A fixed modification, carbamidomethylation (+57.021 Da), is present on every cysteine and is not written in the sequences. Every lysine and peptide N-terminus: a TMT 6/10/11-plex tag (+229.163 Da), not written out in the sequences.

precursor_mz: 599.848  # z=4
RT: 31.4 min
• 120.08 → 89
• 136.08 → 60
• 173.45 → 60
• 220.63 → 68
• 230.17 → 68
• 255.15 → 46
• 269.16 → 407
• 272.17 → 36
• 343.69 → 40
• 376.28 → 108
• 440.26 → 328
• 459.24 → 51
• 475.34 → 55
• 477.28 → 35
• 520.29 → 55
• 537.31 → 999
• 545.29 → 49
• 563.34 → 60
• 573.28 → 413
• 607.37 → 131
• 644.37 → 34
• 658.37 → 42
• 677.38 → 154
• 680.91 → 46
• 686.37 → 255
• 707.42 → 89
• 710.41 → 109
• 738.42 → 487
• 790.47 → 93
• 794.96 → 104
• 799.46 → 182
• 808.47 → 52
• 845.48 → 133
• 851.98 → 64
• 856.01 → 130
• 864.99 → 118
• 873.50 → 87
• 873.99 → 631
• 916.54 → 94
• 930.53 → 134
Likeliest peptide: DNNLLGKFDLTGIPPAPR 0.99
Modifications: only the fixed ones; Elemental formula: C103[13C]8H180N26[15N]2O30; Calculated monoisotopic mass: 2395.3629 Da; Share of listed intensity explained: 85%; Source protein: Heat shock-related 70 kDa protein 2 (HSPA2, P54652); Position in protein: 455-472
Explained peaks: 272.17 y2 +PR, 440.26 y4 +PA, 220.63 y4++, 537.31 y5 +P, 269.16 y5++, 707.42 y7 +GI, 808.47 y8 +T, 856.01 y14++, 459.24 b2 +DN, 573.28 b3 +N, 686.37 b4 +L, 607.37 b7++ +LGK, 680.91 b8++ +F, 738.42 b9++ +D, 794.96 b10++ +L, 845.48 b11++ +T, 873.99 b12++ +G, 930.53 b13++ +I, 255.15 y2-NH3, 520.29 y5-NH3, 864.99 b12-H2O++, 545.29 a3, 658.37 a4, 799.46 parent+++, 677.38 internal GKFD, 120.08 immonium F, 230.17 whole tag

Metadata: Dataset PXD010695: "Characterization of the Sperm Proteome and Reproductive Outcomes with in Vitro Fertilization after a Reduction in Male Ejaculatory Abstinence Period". Sample origin: Homo sapiens. Proteolysis: trypsin. Precursors were fragmented using HCD; instrument: Orbitrap Fusion.